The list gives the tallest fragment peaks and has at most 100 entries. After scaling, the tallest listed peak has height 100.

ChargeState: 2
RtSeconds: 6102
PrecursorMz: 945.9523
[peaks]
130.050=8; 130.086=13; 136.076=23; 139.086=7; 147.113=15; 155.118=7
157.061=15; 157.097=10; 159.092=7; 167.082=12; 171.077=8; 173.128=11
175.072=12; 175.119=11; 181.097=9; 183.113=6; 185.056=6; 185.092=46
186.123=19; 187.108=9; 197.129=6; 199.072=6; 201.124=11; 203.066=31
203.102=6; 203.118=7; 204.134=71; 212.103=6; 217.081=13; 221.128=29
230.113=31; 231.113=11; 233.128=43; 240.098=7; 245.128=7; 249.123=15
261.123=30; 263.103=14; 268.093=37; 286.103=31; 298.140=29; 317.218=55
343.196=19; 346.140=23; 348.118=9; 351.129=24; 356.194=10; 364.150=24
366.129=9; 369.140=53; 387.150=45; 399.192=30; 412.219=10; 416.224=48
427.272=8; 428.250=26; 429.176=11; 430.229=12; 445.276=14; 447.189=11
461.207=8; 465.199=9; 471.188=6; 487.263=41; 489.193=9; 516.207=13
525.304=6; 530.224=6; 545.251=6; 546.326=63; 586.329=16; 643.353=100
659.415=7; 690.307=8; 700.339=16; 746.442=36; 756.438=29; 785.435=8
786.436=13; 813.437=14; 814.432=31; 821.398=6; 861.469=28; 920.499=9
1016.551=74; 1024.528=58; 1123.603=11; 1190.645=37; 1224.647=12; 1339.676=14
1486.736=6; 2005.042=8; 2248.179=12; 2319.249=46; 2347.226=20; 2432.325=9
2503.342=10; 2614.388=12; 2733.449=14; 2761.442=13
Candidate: DSTTFDTVYDSITQIGK
ID confidence: 99%
Modified residues: none | Mass error: +0.3 ppm | Share of listed intensity explained: 36% | Bond coverage: 14 of 16 | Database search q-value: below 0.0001 | Protein: Periplasmic binding family protein (BG04_4294, A0A0B6A8T1) | Organism: Priestia megaterium | Order not fixed by the main ion series: D1-S2
Fragment annotation: 130.086 [y1-NH3], 136.076 [imm Y], 147.113 [y1], 175.072 [a2], 185.056 [b2-H2O], 186.123 [y2-H2O], 187.108 [y2-NH3], 203.066 [b2], 204.134 [y2], 286.103 [b3-H2O], 317.218 [y3], 343.196 [int. ITQ], 346.140 [int. TFD-H2O], 348.118 [int. YDS-H2O], 364.150 [int. TFD], 366.129 [int. YDS], 387.150 [b4-H2O], 428.250 [y4-NH3], 430.229 [int. SITQ], 445.276 [y4], 465.199 [int. TTFD], 546.326 [y5], 659.415 [y6], 746.442 [y7], 861.469 [y8], 1024.528 [y9], 1123.603 [y10], 1224.647 [y11], 1339.676 [y12], 1486.736 [y13]
Apparently also in the isolation window: IDREWIPTAEGTSLYIRPFVIATEPYLGVAPSGR [z=4] - 175.119 [y1], 416.224 [y4], 487.263 [y5], 586.329 [y6], 643.353 [y7], 700.339 [b5], 756.438 [y8], 1016.551 [y10]

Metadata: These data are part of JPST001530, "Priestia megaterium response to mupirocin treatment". The sample analysed here came from Priestia megaterium NBRC 15308 = ATCC 14581. Proteomic analysis of Priestia megaterium cells on a Q Exactive mass spectrometer. Experimental condition: strain: NBRC 15308 (ATCC 14581). Cleaved with trypsin. Data were collected on Q Exactive.